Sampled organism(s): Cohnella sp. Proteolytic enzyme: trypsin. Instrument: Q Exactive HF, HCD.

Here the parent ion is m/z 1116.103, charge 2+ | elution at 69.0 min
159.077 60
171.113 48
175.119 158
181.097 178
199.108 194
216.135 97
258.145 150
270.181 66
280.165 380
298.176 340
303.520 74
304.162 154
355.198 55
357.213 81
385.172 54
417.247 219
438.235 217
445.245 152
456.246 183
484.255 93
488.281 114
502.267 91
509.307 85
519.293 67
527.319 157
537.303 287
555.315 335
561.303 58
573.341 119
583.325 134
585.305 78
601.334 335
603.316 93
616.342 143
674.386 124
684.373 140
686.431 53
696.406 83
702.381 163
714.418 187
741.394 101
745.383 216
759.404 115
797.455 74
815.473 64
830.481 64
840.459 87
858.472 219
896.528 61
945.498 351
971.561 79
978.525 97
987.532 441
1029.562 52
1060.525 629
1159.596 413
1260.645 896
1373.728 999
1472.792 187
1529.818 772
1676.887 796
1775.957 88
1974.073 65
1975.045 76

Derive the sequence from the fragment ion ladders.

The precursor, m/z 1116.103 with charge state 2+, has neutral mass 2230.191 Da.

Beginning at water plus a proton (19.018), read the y ions from the C-terminus:
y1 175.119: +156.101 = R
y2 304.162: +129.043 = E
y3 417.247: +113.085 = L/I
y4 488.281: +71.034 = A
y5 616.342: +128.061 = Q
y6 745.383: +129.041 = E
y8 945.498: +200.115 = a gap (could be L/I + S, or T + V, in either order)
y9 1060.525: +115.027 = D
y10 1159.596: +99.071 = V
y11 1260.645: +101.049 = T
y13 1472.792: +212.147 = a gap (could be L/I + V, in either order)
y14 1529.818: +57.026 = G
y15 1676.887: +147.069 = F
y16 1775.957: +99.070 = V
Mass difference, last y ion to MH+: 455.24 = a stretch that the mass alone does not identify

The b ladder begins at 1.007 (a proton) and is read from the N-terminus:
b2 159.077: +158.070 = a gap (could be A + S, or G + T, in either order)
b3 258.145: +99.068 = V
b4 355.198: +97.053 = P
b5 456.246: +101.048 = T
b6 555.315: +99.069 = V
b7 702.381: +147.066 = F
b8 759.404: +57.023 = G
b9 858.472: +99.068 = V
b10 971.561: +113.089 = L/I
b? 1373.728: +402.167 = a stretch that the mass alone does not identify

b 1373.728 plus y 945.498 differs from the neutral mass plus two protons by 87.02 = S
b 1373.728 plus y 745.383 differs from the neutral mass plus two protons by 113.10 = L/I

What the steps support is [gap 158.070]VPTVFGVLTVDSLEQALER; they leave the rest open. I and L are not distinguished.

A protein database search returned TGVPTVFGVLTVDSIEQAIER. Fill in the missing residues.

Gap 158.070 -> TG (158.069)
Total: 2230.185 Da calculated, 2230.191 Da from the precursor.

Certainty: 99%
Peak labels: 159.077 = b2 | 171.113 = PT-CO internal | 175.119 = y1 | 181.097 = PT-H2O internal | 199.108 = PT internal | 258.145 = b3 | 270.181 = GVL internal | 280.165 = VPT-H2O internal | 298.176 = VPT internal | 304.162 = y2 | 355.198 = b4 | 417.247 = y3 | 438.235 = b5-H2O | 445.245 = PTVF internal | 456.246 = b5 | 488.281 = y4 | 502.267 = PTVFG internal | 527.319 = a6 | 537.303 = b6-H2O | 555.315 = b6 | 601.334 = PTVFGV internal | 616.342 = y5 | 674.386 = a7 | 684.373 = b7-H2O | 702.381 = b7 | 741.394 = b8-H2O | 745.383 = y6 | 759.404 = b8 | 830.481 = a9 | 840.459 = b9-H2O | 858.472 = b9 | 945.498 = y8 | 971.561 = b10 | 978.525 = y18-H2O(2+) | 987.532 = y18(2+) | 1060.525 = y9 | 1159.596 = y10 | 1260.645 = y11 | 1373.728 = b14 | 1472.792 = y13 | 1529.818 = y14 | 1676.887 = y15 | 1775.957 = y16